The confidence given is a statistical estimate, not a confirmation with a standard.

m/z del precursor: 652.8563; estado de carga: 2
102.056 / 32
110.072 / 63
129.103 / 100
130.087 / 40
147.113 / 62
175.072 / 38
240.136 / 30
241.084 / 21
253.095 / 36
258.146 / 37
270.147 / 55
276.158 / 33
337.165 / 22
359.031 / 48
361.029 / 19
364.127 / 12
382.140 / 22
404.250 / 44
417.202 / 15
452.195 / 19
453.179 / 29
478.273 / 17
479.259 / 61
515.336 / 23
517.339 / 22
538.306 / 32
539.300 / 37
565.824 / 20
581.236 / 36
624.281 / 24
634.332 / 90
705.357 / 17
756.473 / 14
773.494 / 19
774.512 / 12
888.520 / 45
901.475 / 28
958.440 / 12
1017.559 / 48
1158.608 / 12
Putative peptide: SSLEDQKIKEK (99%)
Elemental formula: C55H97N15O21
Mass error: -0.2 ppm
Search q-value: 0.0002
Order taken from the database: Q6-K7
Identified fragments: 102.056 imm E, 129.103 y1-H2O, 130.087 y1-NH3, 147.113 y1, 175.072 b2, 258.146 y2-H2O, 270.147 b3-H2O, 276.158 y2, 404.250 y3, 417.202 b4, 517.339 y4, 565.824 y9++, 756.473 y6-NH3, 773.494 y6, 888.520 y7, 901.475 b8, 1017.559 y8, 1158.608 b10

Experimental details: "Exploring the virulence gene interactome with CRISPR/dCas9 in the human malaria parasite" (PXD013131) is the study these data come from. Sample organism: Plasmodium falciparum 3D7. Formaldehyde cross-linked ring-stage parasites, nuclear chromatin sonicated, anti-HA immunoprecipitation of dCas9-3HA, on-bead trypsin/LysC digestion, C18 StageTip desalting; nanoLC-MS/MS data-dependent label-free on Q Exactive HF-X. The proteins were cleaved with trypsin. Spectra were recorded on Q Exactive HF-X using HCD fragmentation.